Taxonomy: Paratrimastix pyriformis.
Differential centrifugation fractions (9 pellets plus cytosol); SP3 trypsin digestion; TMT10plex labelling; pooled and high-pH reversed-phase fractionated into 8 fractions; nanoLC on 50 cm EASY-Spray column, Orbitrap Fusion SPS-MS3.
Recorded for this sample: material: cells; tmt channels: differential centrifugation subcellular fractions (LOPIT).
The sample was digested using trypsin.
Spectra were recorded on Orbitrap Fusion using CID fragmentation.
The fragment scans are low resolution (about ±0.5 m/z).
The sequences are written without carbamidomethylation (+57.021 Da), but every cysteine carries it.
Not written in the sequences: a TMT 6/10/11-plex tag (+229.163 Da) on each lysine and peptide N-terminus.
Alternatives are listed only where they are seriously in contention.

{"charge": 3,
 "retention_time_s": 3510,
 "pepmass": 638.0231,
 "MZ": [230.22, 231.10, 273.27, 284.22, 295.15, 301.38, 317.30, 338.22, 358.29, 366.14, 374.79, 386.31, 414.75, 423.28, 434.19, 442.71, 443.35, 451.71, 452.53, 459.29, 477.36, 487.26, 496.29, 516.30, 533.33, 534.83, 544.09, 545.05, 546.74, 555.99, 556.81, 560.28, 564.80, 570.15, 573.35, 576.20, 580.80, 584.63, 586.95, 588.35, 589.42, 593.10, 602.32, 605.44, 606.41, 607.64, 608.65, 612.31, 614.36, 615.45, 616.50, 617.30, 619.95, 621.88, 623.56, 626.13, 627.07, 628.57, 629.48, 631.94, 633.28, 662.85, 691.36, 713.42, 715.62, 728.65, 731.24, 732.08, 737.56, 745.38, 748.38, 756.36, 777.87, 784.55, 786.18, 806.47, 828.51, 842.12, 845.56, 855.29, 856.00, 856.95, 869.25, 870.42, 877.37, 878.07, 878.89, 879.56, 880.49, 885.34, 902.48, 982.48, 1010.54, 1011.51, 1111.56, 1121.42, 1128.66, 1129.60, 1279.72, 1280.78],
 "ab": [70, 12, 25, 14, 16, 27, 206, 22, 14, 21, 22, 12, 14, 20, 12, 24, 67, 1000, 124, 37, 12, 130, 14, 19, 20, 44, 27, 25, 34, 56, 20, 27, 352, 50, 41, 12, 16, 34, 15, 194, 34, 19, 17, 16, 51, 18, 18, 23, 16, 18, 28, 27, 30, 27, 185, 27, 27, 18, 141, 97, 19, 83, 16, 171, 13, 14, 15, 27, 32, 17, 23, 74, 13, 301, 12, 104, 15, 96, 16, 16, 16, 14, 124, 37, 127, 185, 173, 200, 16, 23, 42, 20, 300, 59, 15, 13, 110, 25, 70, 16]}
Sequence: AGETPVPEGPDTKR
Conf.: 99%
Modified residues: only the fixed ones; Precursor error: +0.4 ppm; Intensity explained: 53%; Bond coverage: 7 of 13; Protein: Signal recognition particle subunit SRP19 (PAPYR_124, A0ABQ8UUX8); Measured neutral mass: 1911.047 Da
Fragment ions:
mz,ion
273.27,a(1)
301.38,b(1)
317.30,y(3) 2+
374.79,y(4) 2+
451.71,y(6) 2+
459.29,a(3)
487.26,b(3)
564.80,y(8) 2+
588.35,b(4)
589.42,b(4) 13C
616.50,y(3)-NH3
662.85,y(10) 2+
713.42,y(11) 2+
748.38,y(4)
784.55,b(6)
806.47,y(13) 2+
902.48,y(6)
1010.54,b(8)
1011.51,b(8) 13C
1128.66,y(8)
1129.60,y(8) 13C
1279.72,b(11)
1280.78,b(11) 13C